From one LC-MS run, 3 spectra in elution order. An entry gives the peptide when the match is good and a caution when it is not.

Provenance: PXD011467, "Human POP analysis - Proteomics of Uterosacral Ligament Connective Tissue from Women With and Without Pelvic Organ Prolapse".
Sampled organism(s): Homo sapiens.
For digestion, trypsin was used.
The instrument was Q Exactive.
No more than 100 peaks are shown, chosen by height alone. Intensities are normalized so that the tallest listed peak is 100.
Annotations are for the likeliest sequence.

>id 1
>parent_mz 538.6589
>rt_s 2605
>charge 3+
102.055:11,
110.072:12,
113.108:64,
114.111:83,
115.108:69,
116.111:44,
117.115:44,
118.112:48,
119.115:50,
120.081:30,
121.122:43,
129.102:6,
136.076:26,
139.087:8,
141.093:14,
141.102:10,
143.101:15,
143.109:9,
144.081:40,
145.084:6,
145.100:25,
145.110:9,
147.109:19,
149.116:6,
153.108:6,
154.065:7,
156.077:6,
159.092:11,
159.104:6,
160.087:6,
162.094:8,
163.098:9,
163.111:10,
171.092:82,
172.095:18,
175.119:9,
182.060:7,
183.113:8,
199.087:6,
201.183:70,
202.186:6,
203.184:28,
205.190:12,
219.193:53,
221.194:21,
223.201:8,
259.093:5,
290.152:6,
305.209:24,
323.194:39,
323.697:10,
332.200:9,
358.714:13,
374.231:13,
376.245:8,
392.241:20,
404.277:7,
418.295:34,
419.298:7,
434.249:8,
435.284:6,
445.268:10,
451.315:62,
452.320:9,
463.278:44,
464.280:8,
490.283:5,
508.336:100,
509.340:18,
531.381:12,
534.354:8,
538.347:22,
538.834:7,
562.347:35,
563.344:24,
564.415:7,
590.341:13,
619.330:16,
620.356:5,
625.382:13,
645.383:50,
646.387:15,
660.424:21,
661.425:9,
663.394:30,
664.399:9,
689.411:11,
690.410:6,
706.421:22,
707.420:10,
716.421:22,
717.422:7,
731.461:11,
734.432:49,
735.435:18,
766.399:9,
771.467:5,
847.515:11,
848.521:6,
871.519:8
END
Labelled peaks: 451.315 = y1 +K[+304.2054] | 625.382 = y3 +SS | 418.295 = b1 +[+304.2054]-L | 531.381 = b2 +L | 660.424 = b3 +E | 731.461 = b4 +A | 871.519 = b6-H2O | 102.055 = immonium E | 113.108 = reporter ion | 114.111 = reporter ion | 115.108 = reporter ion | 116.111 = reporter ion | 117.115 = reporter ion | 118.112 = reporter ion | 119.115 = reporter ion | 121.122 = reporter ion | 419.298 = b1 13C | 452.320 = y1 13C | 661.425 = b3 13C
Interpretation: [+304.2054]-LLEAASVSSK[+304.2054] picked at isotope +1
Estimated confidence: leaning, 70%
Competing matches: something unlisted (doubtful, 30%)

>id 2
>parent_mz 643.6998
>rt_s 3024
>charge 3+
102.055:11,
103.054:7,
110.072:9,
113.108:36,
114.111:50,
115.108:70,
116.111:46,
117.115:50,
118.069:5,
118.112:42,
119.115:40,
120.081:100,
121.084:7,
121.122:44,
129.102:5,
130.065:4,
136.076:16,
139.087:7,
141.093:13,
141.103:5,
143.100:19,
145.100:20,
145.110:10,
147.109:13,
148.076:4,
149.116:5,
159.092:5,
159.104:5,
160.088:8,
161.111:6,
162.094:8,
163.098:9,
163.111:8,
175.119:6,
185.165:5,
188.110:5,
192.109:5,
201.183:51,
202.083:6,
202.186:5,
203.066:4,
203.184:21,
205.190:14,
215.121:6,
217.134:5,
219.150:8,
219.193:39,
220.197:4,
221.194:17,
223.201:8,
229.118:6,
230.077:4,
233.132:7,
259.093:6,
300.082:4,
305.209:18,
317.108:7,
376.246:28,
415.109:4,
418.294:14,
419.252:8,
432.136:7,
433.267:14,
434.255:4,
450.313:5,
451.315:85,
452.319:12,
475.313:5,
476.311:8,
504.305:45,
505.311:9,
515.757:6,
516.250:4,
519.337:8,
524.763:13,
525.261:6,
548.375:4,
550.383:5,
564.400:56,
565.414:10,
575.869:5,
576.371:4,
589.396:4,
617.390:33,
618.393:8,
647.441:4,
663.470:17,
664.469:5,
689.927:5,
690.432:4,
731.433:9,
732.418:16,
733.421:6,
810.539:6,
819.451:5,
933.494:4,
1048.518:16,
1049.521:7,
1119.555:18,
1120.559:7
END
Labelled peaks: 451.315 = y1 +K[+304.2054] | 564.400 = y2 +L | 663.470 = y3 +V | 810.539 = y4 +F | 376.246 = b1 +[+304.2054]-A | 433.267 = b2 +G | 504.305 = b3 +A | 617.390 = b4 +L | 732.418 = b5 +N[+0.9840] | 819.451 = b6 +S | 933.494 = b7 +N | 1048.518 = b8 +D | 1119.555 = b9 +A | 476.311 = a3 | 589.396 = a4 | 317.108 = int. N[+0.9840]SN | 432.136 = int. N[+0.9840]SND | 305.209 = intact tag | 113.108 = reporter ion | 114.111 = reporter ion | 115.108 = reporter ion | 116.111 = reporter ion | 117.115 = reporter ion | 118.112 = reporter ion | 119.115 = reporter ion | 121.122 = reporter ion | 452.319 = y1 13C | 505.311 = b3 13C | 618.393 = b4 13C | 664.469 = y3 13C | 733.421 = b5 13C | 1049.521 = b8 13C | 1120.559 = b9 13C
Interpretation: [+304.2054]-AGALN[+0.9840]SNDAFVLK[+304.2054]
Estimated confidence: fairly confident, 90%
Competing matches: [+304.2054]-AGALNSN[+0.9840]DAFVLK[+304.2054] (doubtful, 10%)
The peaks do not settle the modification site.
PTMs: an iTRAQ 8-plex tag on the N-terminus, deamidation on N5 and an iTRAQ 8-plex tag on K13
Elemental formula: C72[13C]14H141N21[15N]2O26
Calculated monoisotopic mass: 1928.0829 Da
Precursor error: -2.7 ppm
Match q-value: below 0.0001
Order taken from the database: none

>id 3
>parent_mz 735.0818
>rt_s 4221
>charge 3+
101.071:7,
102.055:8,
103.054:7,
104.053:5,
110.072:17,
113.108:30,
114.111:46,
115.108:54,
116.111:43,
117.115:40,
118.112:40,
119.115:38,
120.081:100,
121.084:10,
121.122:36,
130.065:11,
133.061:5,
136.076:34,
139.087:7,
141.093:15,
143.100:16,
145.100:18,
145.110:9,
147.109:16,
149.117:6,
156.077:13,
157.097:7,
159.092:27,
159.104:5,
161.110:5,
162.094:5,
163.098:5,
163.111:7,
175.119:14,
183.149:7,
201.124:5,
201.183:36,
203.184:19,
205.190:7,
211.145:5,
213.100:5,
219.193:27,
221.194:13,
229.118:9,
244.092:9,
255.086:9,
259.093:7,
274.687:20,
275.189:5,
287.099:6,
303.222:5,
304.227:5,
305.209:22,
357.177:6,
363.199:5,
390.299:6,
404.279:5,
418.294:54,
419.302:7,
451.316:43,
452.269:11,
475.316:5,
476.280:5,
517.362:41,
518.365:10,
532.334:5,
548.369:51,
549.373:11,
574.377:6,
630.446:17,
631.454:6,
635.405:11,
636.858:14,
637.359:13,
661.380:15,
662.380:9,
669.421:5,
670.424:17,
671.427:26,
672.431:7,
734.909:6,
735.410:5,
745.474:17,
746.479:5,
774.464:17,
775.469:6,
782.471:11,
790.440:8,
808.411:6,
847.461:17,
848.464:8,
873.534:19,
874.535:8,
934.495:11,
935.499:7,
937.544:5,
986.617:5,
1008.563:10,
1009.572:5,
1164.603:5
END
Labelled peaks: 451.316 = y1 +K[+304.2054] | 548.369 = y2 +P | 274.687 = y2++ | 635.405 = y3 +S | 782.471 = y4 +F | 418.294 = b1 +[+304.2054]-L | 517.362 = b2 +V | 630.446 = b3 +I | 745.474 = b4 +D | 873.534 = b5 +Q | 986.617 = b6 +I | 390.299 = a1 | 357.177 = int. IDQ | 101.071 = immonium Q | 305.209 = intact tag | 113.108 = reporter ion | 114.111 = reporter ion | 115.108 = reporter ion | 116.111 = reporter ion | 117.115 = reporter ion | 118.112 = reporter ion | 119.115 = reporter ion | 121.122 = reporter ion | 275.189 = y2++ 13C | 419.302 = b1 13C | 518.365 = b2 13C | 549.373 = y2 13C | 631.454 = b3 13C | 746.479 = b4 13C | 874.535 = b5 13C
Interpretation: [+304.2054]-LVIDQIDN[+0.9840]GFFSPK[+304.2054] picked at isotope +1
Estimated confidence: tentative, 50%
Competing matches: [+304.2054]-LVIDQIDNGFFSPK[+304.2054] picked at isotope +2 (tentative, 40%)
Either deamidation, or the instrument picked a heavier isotope.
Protein's organism: Homo sapiens